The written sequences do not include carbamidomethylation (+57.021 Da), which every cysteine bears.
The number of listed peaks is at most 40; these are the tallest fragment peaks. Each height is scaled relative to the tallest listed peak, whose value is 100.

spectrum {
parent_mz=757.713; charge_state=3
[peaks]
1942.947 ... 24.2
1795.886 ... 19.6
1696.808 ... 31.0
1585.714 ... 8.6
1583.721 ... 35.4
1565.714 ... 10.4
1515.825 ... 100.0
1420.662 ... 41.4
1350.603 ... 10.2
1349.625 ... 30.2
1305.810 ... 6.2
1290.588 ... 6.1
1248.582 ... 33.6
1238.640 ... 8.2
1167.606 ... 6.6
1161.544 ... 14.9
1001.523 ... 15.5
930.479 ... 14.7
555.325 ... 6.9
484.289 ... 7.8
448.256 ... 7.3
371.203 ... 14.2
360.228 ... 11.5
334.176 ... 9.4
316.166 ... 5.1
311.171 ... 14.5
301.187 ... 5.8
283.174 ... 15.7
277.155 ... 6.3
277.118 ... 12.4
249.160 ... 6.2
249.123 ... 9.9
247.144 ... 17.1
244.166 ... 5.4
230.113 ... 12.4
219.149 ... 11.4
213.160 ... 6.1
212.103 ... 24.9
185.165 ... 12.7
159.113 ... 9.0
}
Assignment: AASVFVLYATSCANNFALSHK (prob. 0.99)
Formula: C102H155N27O30S
Share of listed intensity explained: 67%
Cleavages seen: 14 of 20
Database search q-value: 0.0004
Species: Nematostella vectensis
Measured neutral mass: 2270.117 Da
Order taken from the database: A1-S3, N14-F16, S19-K21
Assignments: int(VL-CO) at 185.165; b3-H2O at 212.103; int(VL) at 213.160; int(VF-CO) at 219.149; b3 at 230.113; int(VF) at 247.144; int(LY-CO) at 249.160; int(LY) at 277.155; b4-H2O at 311.171; int(SVF-H2O) at 316.166; int(SVF) at 334.176; int(FVL) at 360.228; y3 at 371.203; y4 at 484.289; y5 at 555.325; y8 at 930.479; y9 at 1001.523; y10 at 1161.544; y11 at 1248.582; y12 at 1349.625; y13 at 1420.662; y14-H2O at 1565.714; y14 at 1583.721; y15 at 1696.808; y16 at 1795.886; y17 at 1942.947

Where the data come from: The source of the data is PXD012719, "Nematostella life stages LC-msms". The sample was taken from Nematostella vectensis. Enzyme: trypsin. The data come from Q Exactive. Charge deconvolution was applied to those fragments whose charge was readable.